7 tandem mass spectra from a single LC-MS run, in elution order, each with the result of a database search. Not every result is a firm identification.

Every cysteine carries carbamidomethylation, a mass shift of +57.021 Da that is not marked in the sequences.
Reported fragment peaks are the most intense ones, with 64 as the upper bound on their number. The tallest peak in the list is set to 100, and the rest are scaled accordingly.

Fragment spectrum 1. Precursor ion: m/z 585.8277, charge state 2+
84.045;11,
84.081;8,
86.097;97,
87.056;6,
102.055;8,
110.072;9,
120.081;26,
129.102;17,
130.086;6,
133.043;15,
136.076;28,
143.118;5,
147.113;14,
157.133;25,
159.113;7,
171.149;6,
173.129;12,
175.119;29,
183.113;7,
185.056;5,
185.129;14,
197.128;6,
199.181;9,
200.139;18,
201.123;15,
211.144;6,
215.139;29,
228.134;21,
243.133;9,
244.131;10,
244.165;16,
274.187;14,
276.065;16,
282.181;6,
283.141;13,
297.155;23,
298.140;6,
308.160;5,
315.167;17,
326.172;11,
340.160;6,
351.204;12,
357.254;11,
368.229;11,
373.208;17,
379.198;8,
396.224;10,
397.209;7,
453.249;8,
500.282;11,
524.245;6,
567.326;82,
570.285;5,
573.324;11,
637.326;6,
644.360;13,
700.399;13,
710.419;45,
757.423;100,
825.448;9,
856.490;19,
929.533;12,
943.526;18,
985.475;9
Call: GGLSVGIPSEVR 0.98
Molecular formula: C50H87N15O17 | Theoretical neutral mass: 1169.6404 Da | Protein: Uncharacterized protein (PSYICH_LOCUS676, A0A9P0CB89) | Stretches of unproven order: G1-L3, I7-E10
What each peak is: 84.045: immonium E-H2O, 86.097: immonium L/I, 87.056: a_2, 102.055: immonium E, 175.119: y_1, 200.139: a_3, 228.134: b_3, 244.131: int. SVG, 274.187: y_2, 297.155: b_4-H2O, 315.167: b_4, 396.224: b_5-H2O, 453.249: b_6-H2O, 570.285: y_5-NH3, 700.399: y_6, 757.423: y_7, 856.490: y_8, 943.526: y_9

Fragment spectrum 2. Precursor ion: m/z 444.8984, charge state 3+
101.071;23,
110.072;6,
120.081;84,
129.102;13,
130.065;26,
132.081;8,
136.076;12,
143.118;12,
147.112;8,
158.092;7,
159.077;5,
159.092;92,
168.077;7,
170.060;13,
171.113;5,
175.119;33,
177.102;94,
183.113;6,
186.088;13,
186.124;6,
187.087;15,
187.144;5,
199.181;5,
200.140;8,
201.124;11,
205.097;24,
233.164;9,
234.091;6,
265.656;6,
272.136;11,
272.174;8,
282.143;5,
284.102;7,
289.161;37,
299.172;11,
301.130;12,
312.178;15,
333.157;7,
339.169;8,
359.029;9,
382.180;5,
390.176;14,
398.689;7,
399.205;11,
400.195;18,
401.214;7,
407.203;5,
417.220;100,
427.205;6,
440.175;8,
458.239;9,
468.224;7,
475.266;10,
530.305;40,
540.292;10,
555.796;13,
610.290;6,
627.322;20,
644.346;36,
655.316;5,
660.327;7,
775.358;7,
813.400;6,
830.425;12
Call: unknown

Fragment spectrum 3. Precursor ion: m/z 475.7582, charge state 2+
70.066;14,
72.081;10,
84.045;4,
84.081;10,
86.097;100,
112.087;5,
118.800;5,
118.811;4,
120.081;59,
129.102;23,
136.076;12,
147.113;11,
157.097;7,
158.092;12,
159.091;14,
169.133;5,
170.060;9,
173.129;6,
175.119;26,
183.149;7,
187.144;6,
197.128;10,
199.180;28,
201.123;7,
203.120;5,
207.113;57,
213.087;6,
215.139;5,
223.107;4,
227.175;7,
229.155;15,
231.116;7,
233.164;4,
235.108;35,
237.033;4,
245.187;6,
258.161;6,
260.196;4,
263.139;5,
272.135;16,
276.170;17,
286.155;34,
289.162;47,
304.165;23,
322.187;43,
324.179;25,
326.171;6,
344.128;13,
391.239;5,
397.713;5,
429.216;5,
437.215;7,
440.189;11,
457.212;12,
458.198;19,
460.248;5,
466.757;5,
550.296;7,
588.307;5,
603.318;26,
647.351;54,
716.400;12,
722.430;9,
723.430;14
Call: SFLPDMIK 0.55
What each peak is: 70.066: immonium P, 84.081: immonium K-NH3, 86.097: immonium L/I, 120.081: immonium F, 129.102: y_1-H2O, 147.113: y_1, 207.113: a_2, 235.108: b_2, 260.196: y_2, 326.171: int. LPD, 344.128: int. PDM, 391.239: y_3, 457.212: int. LPDM, 603.318: y_5, 716.400: y_6

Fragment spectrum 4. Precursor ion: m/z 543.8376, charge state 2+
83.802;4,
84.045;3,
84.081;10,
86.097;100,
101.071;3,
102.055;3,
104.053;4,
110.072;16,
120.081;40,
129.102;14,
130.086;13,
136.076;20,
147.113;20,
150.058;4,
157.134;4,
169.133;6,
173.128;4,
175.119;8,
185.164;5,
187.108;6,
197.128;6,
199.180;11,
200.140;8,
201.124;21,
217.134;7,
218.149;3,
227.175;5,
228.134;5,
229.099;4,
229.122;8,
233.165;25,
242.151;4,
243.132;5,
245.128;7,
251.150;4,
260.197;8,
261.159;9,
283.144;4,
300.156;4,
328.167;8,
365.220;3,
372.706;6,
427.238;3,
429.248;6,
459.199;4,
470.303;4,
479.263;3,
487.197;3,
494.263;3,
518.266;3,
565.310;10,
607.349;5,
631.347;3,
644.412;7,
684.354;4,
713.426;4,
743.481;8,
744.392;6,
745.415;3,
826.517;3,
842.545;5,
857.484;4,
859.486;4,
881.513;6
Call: FPVVSVGIIR 0.70
What each peak is: 86.097: immonium L/I, 120.081: immonium F, 175.119: y_1, 217.134: a_2, 245.128: b_2, 470.303: y_9²⁺, 644.412: y_6, 743.481: y_7, 842.545: y_8

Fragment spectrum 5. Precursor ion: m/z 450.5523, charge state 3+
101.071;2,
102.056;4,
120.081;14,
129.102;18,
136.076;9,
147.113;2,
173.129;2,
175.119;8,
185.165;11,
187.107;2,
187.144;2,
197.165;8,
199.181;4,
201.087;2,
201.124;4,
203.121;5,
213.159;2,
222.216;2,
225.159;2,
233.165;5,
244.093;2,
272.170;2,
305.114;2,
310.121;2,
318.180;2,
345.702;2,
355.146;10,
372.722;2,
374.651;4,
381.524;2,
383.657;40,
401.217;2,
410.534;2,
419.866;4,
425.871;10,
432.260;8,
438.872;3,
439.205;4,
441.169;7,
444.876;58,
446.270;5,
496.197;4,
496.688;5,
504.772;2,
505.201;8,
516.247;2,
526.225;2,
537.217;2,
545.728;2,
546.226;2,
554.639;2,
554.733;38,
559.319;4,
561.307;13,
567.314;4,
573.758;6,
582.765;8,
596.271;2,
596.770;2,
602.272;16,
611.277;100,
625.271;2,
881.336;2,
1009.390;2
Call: no confident match

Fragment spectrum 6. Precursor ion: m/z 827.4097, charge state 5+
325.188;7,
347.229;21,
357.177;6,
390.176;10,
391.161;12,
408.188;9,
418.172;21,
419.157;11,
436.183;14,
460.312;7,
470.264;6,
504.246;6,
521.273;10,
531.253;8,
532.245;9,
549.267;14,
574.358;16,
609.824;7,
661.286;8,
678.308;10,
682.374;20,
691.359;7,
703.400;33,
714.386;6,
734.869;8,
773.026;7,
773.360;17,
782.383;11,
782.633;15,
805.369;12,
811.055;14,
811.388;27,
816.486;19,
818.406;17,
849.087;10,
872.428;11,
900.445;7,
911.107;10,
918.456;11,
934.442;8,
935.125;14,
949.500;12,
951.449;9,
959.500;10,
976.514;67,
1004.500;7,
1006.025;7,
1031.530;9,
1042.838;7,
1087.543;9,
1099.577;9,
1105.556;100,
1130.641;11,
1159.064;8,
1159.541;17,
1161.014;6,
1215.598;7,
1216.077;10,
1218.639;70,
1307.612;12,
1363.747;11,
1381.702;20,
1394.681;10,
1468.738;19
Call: no reliable match

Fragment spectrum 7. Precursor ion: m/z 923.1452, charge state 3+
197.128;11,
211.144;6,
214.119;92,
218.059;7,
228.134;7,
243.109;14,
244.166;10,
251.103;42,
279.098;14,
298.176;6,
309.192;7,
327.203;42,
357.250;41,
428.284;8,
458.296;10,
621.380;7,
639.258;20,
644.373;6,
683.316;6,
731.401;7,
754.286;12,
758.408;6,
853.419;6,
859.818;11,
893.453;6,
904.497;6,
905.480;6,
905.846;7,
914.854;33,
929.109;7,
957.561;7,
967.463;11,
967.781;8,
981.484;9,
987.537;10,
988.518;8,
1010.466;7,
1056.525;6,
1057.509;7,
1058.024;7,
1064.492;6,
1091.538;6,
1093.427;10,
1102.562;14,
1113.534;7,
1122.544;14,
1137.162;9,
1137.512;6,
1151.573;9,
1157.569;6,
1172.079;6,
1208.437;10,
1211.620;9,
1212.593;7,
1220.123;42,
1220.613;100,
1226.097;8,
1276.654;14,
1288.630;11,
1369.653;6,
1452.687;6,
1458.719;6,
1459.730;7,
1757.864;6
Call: unidentified

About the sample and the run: Sample organism: Psylliodes chrysocephalus. Protein cleavage by trypsin. Acquisition details: instrument Q Exactive, fragmentation HCD.